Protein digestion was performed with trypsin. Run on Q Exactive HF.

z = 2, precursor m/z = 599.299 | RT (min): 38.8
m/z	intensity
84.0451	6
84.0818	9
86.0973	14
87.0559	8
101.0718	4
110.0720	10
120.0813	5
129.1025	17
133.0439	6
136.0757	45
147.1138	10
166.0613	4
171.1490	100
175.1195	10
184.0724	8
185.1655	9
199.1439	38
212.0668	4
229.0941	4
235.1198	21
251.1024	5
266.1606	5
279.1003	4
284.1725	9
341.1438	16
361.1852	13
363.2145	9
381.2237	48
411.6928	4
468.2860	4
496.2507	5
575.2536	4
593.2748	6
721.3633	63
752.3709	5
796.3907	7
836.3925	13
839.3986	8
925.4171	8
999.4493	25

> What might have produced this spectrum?
VVYDPQDPHK 99%

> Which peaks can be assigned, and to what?
84.0451 (Q-NH3 immonium), 84.0818 (K-NH3 immonium), 101.0718 (Q immonium), 110.0720 (H immonium), 129.1025 (y(1)-H2O+), 136.0757 (Y immonium), 147.1138 (y(1)+), 171.1490 (a(2)+), 199.1439 (b(2)+), 235.1198 (int(PH)), 251.1024 (int(YD-CO)), 266.1606 (y(2)-H2O+), 279.1003 (int(YD)), 284.1725 (y(2)+), 341.1438 (int(DPQ)), 361.1852 (y(6)++), 363.2145 (y(3)-H2O+), 381.2237 (y(3)+), 496.2507 (y(4)+), 575.2536 (int(PQDPH)), 721.3633 (y(6)+), 836.3925 (y(7)+), 999.4493 (y(8)+)

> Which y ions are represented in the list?
y1, y2, y3, y4, y6, y7 and y8.

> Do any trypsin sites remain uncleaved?
The peptide contains none.